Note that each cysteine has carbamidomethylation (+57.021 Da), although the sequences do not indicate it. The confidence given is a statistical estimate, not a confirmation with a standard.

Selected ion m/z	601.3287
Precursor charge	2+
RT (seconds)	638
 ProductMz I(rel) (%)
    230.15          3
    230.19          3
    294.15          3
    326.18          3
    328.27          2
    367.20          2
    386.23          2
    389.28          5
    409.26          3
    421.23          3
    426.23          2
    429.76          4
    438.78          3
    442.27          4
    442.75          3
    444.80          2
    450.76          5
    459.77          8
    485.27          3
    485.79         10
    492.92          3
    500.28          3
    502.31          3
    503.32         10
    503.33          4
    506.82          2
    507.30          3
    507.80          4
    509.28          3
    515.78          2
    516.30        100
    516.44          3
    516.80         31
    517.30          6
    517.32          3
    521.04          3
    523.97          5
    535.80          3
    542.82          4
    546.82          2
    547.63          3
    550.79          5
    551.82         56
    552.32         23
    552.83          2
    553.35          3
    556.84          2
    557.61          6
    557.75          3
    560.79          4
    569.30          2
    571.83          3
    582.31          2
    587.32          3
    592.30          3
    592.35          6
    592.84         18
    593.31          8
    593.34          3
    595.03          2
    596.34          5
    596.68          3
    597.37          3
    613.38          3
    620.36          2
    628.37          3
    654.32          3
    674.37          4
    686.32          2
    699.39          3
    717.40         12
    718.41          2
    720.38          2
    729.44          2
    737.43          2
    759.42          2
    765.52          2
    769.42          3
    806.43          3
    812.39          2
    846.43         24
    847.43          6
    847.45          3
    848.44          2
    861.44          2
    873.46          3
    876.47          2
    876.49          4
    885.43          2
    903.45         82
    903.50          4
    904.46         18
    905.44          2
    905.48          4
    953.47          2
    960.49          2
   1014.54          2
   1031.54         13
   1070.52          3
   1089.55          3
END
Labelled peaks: y3 +RTL = 389.28 | y4 +N = 503.32 | y6 +DV = 717.40 | y7 +E = 846.43 | y8 +G = 903.45 | y9 +K = 1031.54 | y9++ = 516.30 | y10++ +A = 551.82 | b10 = 1070.52 | y8-H2O = 885.43 | y9-NH3 = 1014.54 | b6-H2O = 582.31 | a4 = 328.27 | y6 13C = 718.41 | y7 13C = 847.43
Rank 1: VAKGEDVNRTL (prob. 0.99)
Molecular formula: C50H88N16O18 | Theoretical neutral mass: 1200.6463 Da | Mass error: -2.8 ppm | Share of listed intensity explained: 48% | Cleavages seen: 8 of 10 | Species: Homo sapiens | Order not shown by the fragments: D6-V7, R9-T10

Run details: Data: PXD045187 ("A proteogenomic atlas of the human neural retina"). The analysed material came from Homo sapiens. The sample: material: neural retina; clinical group: healthy (no visual impairment). Proteolytic enzyme: chymotrypsin. Instrument | timsTOF Pro 2. The fragment scans are low resolution (about ±0.5 m/z).